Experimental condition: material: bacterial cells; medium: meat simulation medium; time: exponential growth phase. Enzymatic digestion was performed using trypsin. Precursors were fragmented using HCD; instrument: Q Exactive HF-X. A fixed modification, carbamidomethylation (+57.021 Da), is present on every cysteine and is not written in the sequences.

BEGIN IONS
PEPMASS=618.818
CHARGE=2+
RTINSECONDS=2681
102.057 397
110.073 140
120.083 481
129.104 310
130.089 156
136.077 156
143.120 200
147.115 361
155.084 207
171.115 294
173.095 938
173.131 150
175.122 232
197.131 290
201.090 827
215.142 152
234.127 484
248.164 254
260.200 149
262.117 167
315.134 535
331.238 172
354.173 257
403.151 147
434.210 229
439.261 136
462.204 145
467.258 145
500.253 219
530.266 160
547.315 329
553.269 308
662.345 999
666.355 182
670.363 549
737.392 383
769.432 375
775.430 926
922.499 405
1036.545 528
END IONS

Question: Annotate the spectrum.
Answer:
147.115  y1 +K
260.200  y2 +L
331.238  y3 +A
547.315  y5 +SE
662.345  y6 +D
775.430  y7 +I
922.499  y8 +F
1036.545  y9 +N
201.090  b2 +AE
315.134  b3 +N
462.204  b4 +F
129.104  y1-H2O
130.089  y1-NH3
173.095  a2
434.210  a4
403.151  int. DSEA
102.057  Imm-E
120.083  Imm-F

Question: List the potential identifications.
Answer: AENFIDSEALK
Confidence: 0.99

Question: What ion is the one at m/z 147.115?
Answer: Peak at m/z 147.115, assigned y1: the last residue (K), charge 1+.

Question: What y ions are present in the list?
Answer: y1, y2, y3, y5, y6, y7, y8 and y9.